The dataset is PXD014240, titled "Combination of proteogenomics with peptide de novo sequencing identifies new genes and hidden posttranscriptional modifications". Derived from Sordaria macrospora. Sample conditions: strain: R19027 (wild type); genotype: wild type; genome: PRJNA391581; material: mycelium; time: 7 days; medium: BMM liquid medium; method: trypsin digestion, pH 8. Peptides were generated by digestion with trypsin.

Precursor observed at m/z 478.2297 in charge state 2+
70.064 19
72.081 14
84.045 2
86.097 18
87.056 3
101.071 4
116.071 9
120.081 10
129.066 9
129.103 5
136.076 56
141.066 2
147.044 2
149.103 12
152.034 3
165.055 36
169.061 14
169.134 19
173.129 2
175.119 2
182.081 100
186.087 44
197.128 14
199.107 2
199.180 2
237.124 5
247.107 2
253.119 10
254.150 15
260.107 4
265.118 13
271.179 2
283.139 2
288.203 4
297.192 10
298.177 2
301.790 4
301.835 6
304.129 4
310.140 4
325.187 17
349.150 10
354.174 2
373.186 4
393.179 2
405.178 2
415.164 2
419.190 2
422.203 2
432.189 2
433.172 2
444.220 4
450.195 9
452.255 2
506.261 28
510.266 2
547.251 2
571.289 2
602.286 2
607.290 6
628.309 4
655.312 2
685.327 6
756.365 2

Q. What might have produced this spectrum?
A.
1. GQYTPVGAY [0.99]

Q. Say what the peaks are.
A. 182.081 -> y1, 253.119 -> y2, 310.140 -> y3, 506.261 -> y5, 186.087 -> b2, 349.150 -> b3, 450.195 -> b4, 547.251 -> b5, 169.061 -> b2-NH3, 432.189 -> b4-H2O, 433.172 -> b4-NH3, 628.309 -> b6-H2O, 685.327 -> b7-H2O, 756.365 -> b8-H2O, 422.203 -> a4, 129.066 -> internal GA, 169.134 -> internal PV-CO, 197.128 -> internal PV, 199.107 -> internal TP, 237.124 -> internal YT-CO, 247.107 -> internal YT-H2O, 254.150 -> internal PVG, 265.118 -> internal YT, 298.177 -> internal TPV, 325.187 -> internal PVGA, 393.179 -> internal QYT, 70.064 -> imm. P, 72.081 -> imm. V, 84.045 -> imm. Q-NH3, 101.071 -> imm. Q, 136.076 -> imm. Y

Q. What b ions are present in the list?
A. b2, b3, b4 and b5.

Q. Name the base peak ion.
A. The ion at m/z 182.081 is y1, corresponding to the last residue (Y), charge 1+.